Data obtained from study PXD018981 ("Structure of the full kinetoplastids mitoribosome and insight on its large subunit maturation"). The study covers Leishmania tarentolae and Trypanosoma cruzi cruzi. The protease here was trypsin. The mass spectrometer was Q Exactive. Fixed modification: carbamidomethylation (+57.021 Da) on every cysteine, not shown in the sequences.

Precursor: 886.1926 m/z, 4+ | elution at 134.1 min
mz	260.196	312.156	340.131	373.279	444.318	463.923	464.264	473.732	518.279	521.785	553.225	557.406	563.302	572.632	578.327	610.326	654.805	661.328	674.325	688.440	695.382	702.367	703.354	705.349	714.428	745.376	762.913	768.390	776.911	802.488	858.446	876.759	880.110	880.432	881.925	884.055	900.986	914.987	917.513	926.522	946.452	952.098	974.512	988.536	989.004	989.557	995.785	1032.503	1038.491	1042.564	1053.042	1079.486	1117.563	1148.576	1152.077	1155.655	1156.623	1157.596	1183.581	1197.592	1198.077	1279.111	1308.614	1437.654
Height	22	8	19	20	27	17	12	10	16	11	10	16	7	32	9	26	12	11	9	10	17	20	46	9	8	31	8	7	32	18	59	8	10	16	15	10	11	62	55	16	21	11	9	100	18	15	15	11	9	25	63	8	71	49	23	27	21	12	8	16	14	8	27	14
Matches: {"RLTQSKNVDIPHYYLFEECCADNMLALIK": "90%"}
Chemical formula: C156H245N41O47S3
Intensity explained: 72%
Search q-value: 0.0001
Stretches of unproven order: R1-K6, N7-V8, P11-H12, F16-E17, I28-K29
Assignments: [(260.196, "y2"), (373.279, "y3"), (444.318, "y4"), (557.406, "y5"), (688.440, "y6"), (802.488, "y7"), (917.513, "y8"), (988.536, "y9"), (1148.576, "y10"), (1308.614, "y11"), (654.805, "y11^2"), (1437.654, "y12"), (714.428, "b6"), (464.264, "b8^2"), (1042.564, "b9"), (521.785, "b9^2"), (1155.655, "b10"), (578.327, "b10^2"), (695.382, "b12^2"), (463.923, "b12^3"), (776.911, "b13^2"), (518.279, "b13^3"), (858.446, "b14^2"), (572.632, "b14^3"), (914.987, "b15^2"), (610.326, "b15^3"), (1053.042, "b17^2"), (702.367, "b17^3"), (1117.563, "b18^2"), (745.376, "b18^3"), (1197.592, "b19^2"), (952.098, "b23^3"), (995.785, "b24^3"), (768.390, "b13-17^2"), (881.925, "precursor-17^4"), (674.325, "int(PHYYL)")]